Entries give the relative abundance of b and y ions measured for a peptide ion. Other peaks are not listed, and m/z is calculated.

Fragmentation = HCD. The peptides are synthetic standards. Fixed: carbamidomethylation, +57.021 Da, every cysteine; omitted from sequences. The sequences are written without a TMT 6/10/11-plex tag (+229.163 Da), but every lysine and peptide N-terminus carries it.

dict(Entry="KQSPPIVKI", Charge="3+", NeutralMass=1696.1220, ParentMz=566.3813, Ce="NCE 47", peaks={
    294.218: (37, "b1++"),
    294.718: (10, "y3++"),
    358.247: (68, "b2++"),
    399.786: (4, "y5++"),
    401.763: (100, "b3++"),
    448.313: (6, "y6++"),
    450.289: (25, "b4++"),
    489.360: (63, "y2"),
    498.816: (10, "b5++"),
    555.358: (25, "b6++"),
    555.858: (13, "y8++"),
    587.428: (35, "b1"),
    588.428: (62, "y3"),
    604.892: (5, "b7++"),
    701.512: (14, "y4"),
    715.487: (19, "b2"),
    783.521: (3, "b8++"),
    798.565: (29, "y5"),
    802.519: (16, "b3"),
    895.618: (21, "y6"),
    899.571: (1, "b4"),
    982.650: (4, "y7"),
    1109.708: (3, "b6"),
    1110.708: (3, "y8"),
    1208.777: (2, "b7")
})

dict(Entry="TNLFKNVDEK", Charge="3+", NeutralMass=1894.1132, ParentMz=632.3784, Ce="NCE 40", peaks={
    331.218: (29, "b1"),
    376.276: (46, "y1"),
    445.261: (46, "b2"),
    505.318: (100, "y2"),
    531.839: (18, "b5++"),
    558.345: (40, "b3"),
    588.861: (29, "b6++"),
    595.861: (11, "y6++"),
    620.345: (41, "y3"),
    638.395: (6, "b7++"),
    669.395: (14, "y7++"),
    695.908: (52, "b8++"),
    705.413: (31, "b4"),
    719.414: (21, "y4"),
    725.937: (8, "y8++"),
    760.430: (8, "b9++"),
    782.959: (13, "y9++"),
    833.457: (55, "y5"),
    1176.714: (3, "b6"),
    1190.714: (6, "y6"),
    1275.782: (2, "b7"),
    1337.783: (5, "y7"),
    1390.809: (4, "b8")
})

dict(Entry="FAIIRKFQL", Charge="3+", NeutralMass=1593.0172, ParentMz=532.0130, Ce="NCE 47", peaks={
    132.102: (5, "y1"),
    377.239: (44, "b1"),
    415.776: (4, "b5++"),
    448.276: (100, "b2"),
    517.340: (6, "y6++"),
    561.360: (71, "b3"),
    573.882: (3, "y7++"),
    609.400: (10, "y8++"),
    674.444: (14, "b4"),
    764.487: (4, "y4"),
    830.545: (12, "b5"),
    1033.672: (2, "y6")
})

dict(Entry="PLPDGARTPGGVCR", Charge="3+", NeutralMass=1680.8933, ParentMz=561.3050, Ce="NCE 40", peaks={
    175.119: (41, "y1"),
    323.160: (9, "y6++"),
    327.223: (2, "b1"),
    335.150: (4, "y2"),
    373.684: (1, "y7++"),
    434.218: (2, "y3"),
    440.307: (40, "b2"),
    451.735: (1, "y8++"),
    468.777: (8, "b7++"),
    487.253: (1, "y9++"),
    491.239: (5, "y4"),
    515.764: (100, "y10++"),
    519.301: (2, "b8++"),
    548.261: (16, "y5"),
    573.278: (2, "y11++"),
    596.338: (3, "b10++"),
    621.804: (12, "y12++"),
    624.849: (17, "b11++"),
    645.314: (57, "y6"),
    652.387: (44, "b4"),
    674.383: (8, "b12++"),
    678.346: (4, "y13++"),
    709.408: (14, "b5"),
    746.361: (19, "y7"),
    754.398: (10, "b13++"),
    780.445: (7, "b6"),
    1030.521: (1, "y10")
})

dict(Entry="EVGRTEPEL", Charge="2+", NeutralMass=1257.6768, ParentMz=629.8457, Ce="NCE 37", peaks={
    132.102: (5, "y1"),
    261.145: (5, "y2"),
    336.206: (16, "b4++"),
    358.197: (46, "y3"),
    359.213: (30, "b1"),
    386.729: (10, "b5++"),
    401.209: (2, "y7++"),
    450.743: (4, "y8++"),
    451.251: (100, "b6++"),
    458.281: (13, "b2"),
    499.777: (9, "b7++"),
    515.303: (7, "b3"),
    564.298: (46, "b8++"),
    671.404: (2, "b4"),
    900.479: (21, "y8"),
    901.494: (13, "b6")
})

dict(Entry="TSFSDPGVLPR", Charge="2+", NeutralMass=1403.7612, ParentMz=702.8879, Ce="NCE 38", peaks={
    175.119: (4, "y1"),
    272.172: (9, "y2"),
    331.218: (8, "b1"),
    385.256: (2, "y3"),
    418.250: (5, "b2"),
    565.318: (3, "b3"),
    638.398: (100, "y6"),
    652.350: (4, "b4"),
    767.377: (44, "b5"),
    921.452: (5, "b7"),
    1020.520: (2, "b8")
})